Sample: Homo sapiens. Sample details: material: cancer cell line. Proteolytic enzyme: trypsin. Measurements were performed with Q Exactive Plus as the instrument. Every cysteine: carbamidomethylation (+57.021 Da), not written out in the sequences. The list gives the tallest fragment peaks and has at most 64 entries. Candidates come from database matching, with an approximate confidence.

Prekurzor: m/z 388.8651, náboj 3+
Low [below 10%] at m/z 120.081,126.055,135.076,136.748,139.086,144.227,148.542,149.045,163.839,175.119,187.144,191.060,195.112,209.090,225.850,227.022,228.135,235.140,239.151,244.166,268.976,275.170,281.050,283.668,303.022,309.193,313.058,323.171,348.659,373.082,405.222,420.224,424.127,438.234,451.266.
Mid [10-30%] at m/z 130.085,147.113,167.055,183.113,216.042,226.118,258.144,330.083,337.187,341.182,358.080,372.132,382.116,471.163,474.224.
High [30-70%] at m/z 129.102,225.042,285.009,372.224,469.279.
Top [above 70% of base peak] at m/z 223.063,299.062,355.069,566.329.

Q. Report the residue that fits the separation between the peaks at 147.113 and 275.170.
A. Gap: 128.057 | Match: glutamine (Q) | Residue mass: 128.059

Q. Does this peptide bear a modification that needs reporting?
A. Yes. Mods: phosphorylation on Y3.

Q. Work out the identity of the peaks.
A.
147.11  y1+
275.17  y2+
372.22  y3+
469.28  y4+
235.14  y4++
566.33  y5+
283.67  y5++
228.14  b2+
471.16  b3+
348.66  b5++
129.10  y1-H2O+
130.09  y1-NH3+
258.14  y2-NH3+
451.27  y4-H2O+
323.17  int. PPQ
420.22  int. PPPQ
216.04  imm(Y(ph))

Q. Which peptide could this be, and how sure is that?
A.
  LNY[+79.9663]KPPPQK, 99%

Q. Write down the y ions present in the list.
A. y1, y2, y3, y4 and y5.